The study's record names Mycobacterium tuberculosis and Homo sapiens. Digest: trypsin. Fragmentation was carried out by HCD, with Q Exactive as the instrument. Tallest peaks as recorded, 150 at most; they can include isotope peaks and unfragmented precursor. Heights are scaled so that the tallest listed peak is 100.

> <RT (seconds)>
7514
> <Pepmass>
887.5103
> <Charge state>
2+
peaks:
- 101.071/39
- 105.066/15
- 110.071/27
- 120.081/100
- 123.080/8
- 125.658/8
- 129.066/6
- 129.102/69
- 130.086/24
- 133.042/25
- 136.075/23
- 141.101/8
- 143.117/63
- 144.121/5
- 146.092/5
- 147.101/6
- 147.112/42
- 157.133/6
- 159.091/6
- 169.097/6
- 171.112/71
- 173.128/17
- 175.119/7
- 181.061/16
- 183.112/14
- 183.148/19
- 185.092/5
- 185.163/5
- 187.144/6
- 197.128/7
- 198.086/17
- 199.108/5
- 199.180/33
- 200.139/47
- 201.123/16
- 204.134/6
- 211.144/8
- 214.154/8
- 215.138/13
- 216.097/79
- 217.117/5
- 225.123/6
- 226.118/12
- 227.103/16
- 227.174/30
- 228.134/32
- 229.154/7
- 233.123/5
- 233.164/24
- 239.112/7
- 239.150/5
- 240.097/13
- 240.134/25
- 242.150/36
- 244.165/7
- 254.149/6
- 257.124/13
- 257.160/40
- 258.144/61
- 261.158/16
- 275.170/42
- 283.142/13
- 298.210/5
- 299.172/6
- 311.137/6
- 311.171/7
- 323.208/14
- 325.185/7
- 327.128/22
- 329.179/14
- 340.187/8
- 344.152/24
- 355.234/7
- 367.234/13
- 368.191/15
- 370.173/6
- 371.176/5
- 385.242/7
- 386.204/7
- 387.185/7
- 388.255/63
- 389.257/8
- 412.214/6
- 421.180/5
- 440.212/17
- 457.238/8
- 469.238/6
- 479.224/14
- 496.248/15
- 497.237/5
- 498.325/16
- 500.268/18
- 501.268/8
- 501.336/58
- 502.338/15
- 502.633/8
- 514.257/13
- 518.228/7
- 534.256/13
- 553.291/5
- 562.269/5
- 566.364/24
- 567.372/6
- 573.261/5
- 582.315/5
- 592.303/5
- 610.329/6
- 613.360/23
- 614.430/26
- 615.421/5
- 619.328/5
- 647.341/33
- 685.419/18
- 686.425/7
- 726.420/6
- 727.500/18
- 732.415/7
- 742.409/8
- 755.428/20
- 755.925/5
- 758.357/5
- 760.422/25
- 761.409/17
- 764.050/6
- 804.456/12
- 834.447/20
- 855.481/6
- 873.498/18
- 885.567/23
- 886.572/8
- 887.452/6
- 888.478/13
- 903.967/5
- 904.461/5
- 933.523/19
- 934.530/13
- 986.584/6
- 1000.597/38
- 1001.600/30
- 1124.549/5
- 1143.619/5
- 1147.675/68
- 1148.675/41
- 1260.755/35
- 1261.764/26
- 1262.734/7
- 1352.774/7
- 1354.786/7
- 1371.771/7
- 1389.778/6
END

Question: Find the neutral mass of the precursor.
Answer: Subtract 1.00728 from the m/z and multiply the result by 2: 1773.006 Da.

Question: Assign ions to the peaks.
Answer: immonium F at 120.081 | b2 at 171.112 | y1-H2O at 129.102 | y10 at 1147.675 | a2 at 143.117 | y3 at 388.255 | b3 at 258.144 | y4 at 501.336 | y1 at 147.112 | y2 at 275.170 | y10 iso1 at 1148.675 | y2-H2O at 257.160 | immonium Q at 101.071 | y9 at 1000.597 | y11 at 1260.755 | y9 iso1 at 1001.600 | y5 at 614.430 | y11 iso1 at 1261.764 | b3-H2O at 240.134 | y1-NH3 at 130.086 | y8 at 885.567 | y6 at 727.500 | y4 iso1 at 502.338 | b5-H2O at 496.248 | b4-H2O at 368.191 | int LSQ at 329.179 | b5 at 514.257 | y3 iso1 at 389.257 | int LSQQ at 457.238 | y8 iso1 at 886.572 | int LSQ-H2O at 311.171 | int SALL at 385.242 | y12-NH3 at 1371.771 | int LLQ at 355.234 | b4 at 386.204 | int DSAL at 387.185 | b6-NH3 at 610.329 | a2 iso1 at 144.121 | b5-NH3 at 497.237 | int ALL at 298.210

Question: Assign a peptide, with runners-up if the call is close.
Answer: GLSQQLFDSALLLLQK [high]